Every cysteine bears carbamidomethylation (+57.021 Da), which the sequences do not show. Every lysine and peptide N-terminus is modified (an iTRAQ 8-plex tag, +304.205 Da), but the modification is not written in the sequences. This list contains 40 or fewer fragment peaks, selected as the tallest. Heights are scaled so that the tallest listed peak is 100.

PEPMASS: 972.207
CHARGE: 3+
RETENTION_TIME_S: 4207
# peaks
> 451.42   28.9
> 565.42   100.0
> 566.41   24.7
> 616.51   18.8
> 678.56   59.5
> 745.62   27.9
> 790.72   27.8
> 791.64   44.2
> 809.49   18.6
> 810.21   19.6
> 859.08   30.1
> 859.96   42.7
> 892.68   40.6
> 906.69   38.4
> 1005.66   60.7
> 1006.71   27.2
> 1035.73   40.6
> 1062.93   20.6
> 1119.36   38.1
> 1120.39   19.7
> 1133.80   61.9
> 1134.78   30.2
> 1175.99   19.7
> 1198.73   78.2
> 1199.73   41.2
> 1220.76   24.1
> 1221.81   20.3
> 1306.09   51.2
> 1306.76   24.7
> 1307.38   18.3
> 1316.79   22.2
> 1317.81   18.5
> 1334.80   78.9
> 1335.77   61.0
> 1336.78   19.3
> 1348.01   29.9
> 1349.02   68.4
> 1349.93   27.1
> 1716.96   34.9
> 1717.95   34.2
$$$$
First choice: IVVEFLQSNPDAVYEDLINK (confidence 99%)
Monoisotopic mass: 2913.5949 Da
Intensity explained: 67%
Protein match: DNA (cytosine-5)-methyltransferase 1 (Dnmt1, Q9Z330)
Protein positions: 517-536
Peak labels: {"451.42": "y1", "565.42": "y2", "678.56": "y3", "791.64": "y4", "906.69": "y5", "1035.73": "y6", "1198.73": "y7", "616.51": "b3", "745.62": "b4", "892.68": "b5", "1133.80": "b7", "1220.76": "b8", "1334.80": "b9", "809.49": "b12 2+", "1716.96": "b13", "859.08": "b13 2+", "1062.93": "b16 2+", "1119.36": "b17 2+", "1175.99": "b18 2+", "1316.79": "b9-H2O", "566.41": "y2 iso1", "1134.78": "b7 iso1", "1221.81": "b8 iso1", "1335.77": "b9 iso1", "1717.95": "b13 iso1"}

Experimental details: Sample source (organism): Rattus rattus. Recorded for this sample: material: INS-1E insulinoma cells; strain: INS-1E. The proteins had been digested by trypsin. Acquisition details: instrument LTQ Orbitrap Velos, fragmentation CID. MS2 resolution: low (0.5 m/z tolerance).